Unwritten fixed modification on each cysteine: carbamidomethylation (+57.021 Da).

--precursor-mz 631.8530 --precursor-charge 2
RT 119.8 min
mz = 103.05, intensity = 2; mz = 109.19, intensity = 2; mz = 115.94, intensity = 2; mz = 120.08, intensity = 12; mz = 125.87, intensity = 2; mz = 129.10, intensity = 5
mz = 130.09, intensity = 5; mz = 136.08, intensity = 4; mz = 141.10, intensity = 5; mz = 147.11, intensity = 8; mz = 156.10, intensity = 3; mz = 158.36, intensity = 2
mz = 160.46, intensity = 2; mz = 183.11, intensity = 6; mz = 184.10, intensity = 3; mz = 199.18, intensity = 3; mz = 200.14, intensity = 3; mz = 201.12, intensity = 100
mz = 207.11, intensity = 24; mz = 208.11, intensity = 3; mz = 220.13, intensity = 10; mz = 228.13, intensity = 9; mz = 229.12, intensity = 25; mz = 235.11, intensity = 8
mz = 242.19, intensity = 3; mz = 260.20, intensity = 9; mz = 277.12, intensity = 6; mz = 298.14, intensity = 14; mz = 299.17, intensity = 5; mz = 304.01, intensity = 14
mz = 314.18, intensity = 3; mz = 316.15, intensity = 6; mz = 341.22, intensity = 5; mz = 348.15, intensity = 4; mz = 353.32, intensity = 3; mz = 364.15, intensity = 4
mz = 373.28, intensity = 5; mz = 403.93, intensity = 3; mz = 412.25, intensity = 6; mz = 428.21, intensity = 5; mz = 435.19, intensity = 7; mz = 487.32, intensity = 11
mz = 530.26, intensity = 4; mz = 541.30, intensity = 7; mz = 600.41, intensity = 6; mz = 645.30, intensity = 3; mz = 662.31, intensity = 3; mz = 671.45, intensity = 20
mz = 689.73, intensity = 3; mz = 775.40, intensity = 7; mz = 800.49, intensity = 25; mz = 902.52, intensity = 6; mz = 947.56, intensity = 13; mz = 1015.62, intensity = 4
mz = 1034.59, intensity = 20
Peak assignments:
y1: 147.11
y2: 260.20
y3: 373.28
y4: 487.32
y5: 600.41
y6: 671.45
y7: 800.49
y8: 947.56
y9: 1034.59
b2: 229.12
b3: 316.15
y1-H2O: 129.10
y1-NH3: 130.09
y2-H2O: 242.19
b3-H2O: 298.14
b6-H2O: 645.30
a2: 201.12
int LN-CO: 200.14
int SF-CO: 207.11
int LN: 228.13
int SF: 235.11
int FE: 277.12
int ALN: 299.17
int LNI: 341.22
int FEA: 348.15
int SFE: 364.15
int EALN: 428.21
int SFEA: 435.19
imm F: 120.08
Match: DLSFEALNILK [99%]
Calculated mass: 1261.6918 Da
Intensity explained: 77%
Backbone bonds with an ion: 9 of 10
Protein: dihydropteroate synthase (folP, A0AAI8QGA1)
Position in protein: 46-56
Protein's organism: Helicobacter cinaedi
Neutral mass: 1261.691 Da
Stretches of unproven order: D1-L2

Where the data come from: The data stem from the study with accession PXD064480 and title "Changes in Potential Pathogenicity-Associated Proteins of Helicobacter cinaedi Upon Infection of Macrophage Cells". The sample material stems from Helicobacter cinaedi CCUG 18818 = ATCC BAA-847. Sample conditions: strain: ATCC BAA-847. The enzyme used for digestion was trypsin. Mass spectrometer: Q Exactive HF.